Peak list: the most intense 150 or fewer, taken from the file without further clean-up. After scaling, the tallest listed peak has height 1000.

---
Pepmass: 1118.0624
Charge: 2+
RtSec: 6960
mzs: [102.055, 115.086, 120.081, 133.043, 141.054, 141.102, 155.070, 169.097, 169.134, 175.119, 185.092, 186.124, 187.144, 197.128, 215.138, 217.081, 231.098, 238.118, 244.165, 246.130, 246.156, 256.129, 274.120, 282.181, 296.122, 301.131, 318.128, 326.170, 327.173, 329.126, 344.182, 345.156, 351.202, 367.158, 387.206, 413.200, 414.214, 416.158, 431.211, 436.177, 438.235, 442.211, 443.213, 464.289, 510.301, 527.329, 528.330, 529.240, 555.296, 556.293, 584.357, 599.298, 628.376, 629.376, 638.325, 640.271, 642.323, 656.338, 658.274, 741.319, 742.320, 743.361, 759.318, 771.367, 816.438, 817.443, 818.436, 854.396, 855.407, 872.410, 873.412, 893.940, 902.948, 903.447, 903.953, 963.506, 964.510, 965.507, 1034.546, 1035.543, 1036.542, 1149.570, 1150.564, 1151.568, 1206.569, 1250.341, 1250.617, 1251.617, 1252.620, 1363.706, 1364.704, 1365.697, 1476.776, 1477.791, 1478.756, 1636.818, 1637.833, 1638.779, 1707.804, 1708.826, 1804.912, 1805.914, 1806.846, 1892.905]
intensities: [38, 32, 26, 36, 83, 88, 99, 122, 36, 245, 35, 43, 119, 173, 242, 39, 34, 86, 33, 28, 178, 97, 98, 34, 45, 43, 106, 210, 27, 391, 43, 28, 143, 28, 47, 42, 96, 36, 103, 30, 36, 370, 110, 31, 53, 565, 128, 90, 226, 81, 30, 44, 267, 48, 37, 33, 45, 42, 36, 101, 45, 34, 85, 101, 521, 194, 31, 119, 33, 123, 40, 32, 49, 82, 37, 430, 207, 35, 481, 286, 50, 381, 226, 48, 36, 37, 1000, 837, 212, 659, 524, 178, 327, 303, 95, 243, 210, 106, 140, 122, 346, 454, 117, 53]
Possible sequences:
1. LTESPAC(cam)LITDAFGMTPALAR | firm, 99%
Molecular formula: C97H159N25O31S2; Calculated mass: 2234.1075 Da; Precursor mass error: +1.2 ppm; Explained intensity: 86%; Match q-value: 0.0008; Order taken from the database: L1-T2, P5-A6, G14-M15, P17-L19
Fragment annotation:
y1: 175.119
y2: 246.156
y5: 527.329
y6: 628.376
y8: 816.438
y9: 963.506
y10: 1034.546
y11: 1149.570
y12: 1250.617
y13: 1363.706
y14: 1476.776
y15: 1636.818
y17: 1804.912
y17^2: 902.948
b2: 215.138
b3: 344.182
b4: 431.211
b6: 599.298
b8: 872.410
y5-NH3: 510.301
y17-H2O^2: 893.940
b2-H2O: 197.128
b3-H2O: 326.170
b4-H2O: 413.200
b7-H2O: 741.319
b8-H2O: 854.396
a2: 187.144
int(PA-CO): 141.102
int(PA): 169.097
int(SP): 185.092
int(ES): 217.081
int(TE): 231.098
int(SPA-H2O): 238.118
int(SPA): 256.129
int(C(cam)L): 274.120
int(PAL): 282.181
int(TES): 318.128
int(PAC(cam)): 329.126
int(AC(cam)L): 345.156
int(C(cam)LI): 387.206
int(SPAC(cam)): 416.158
int(PAC(cam)L): 442.211
int(PAC(cam)LI): 555.296
int(PAC(cam)LIT): 656.338
imm E: 102.055
imm F: 120.081
imm C(cam): 133.043
b3-H2O iso1: 327.173
int(PAC(cam)L) iso1: 443.213
y5 iso1: 528.330
y6 iso1: 629.376
b7-H2O iso1: 742.320
y8 iso1: 817.443
b8 iso1: 873.412
y17^2 iso1: 903.447
y17^2 iso2: 903.953
y9 iso1: 964.510
y9 iso2: 965.507
y10 iso1: 1035.543
y10 iso2: 1036.542
y11 iso1: 1150.564
y11 iso2: 1151.568
y12 iso1: 1251.617
y12 iso2: 1252.620
y13 iso1: 1364.704
y13 iso2: 1365.697
y14 iso1: 1477.791
y15 iso1: 1637.833
y17 iso1: 1805.914

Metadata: Recorded for this sample: organism: Mycobacterium smegmatis; material: cell lysate immunoprecipitate; treatment: anti-FLAG pull-down; time: 12 h growth. Protease used: trypsin. Setup: orbitrap, HCD.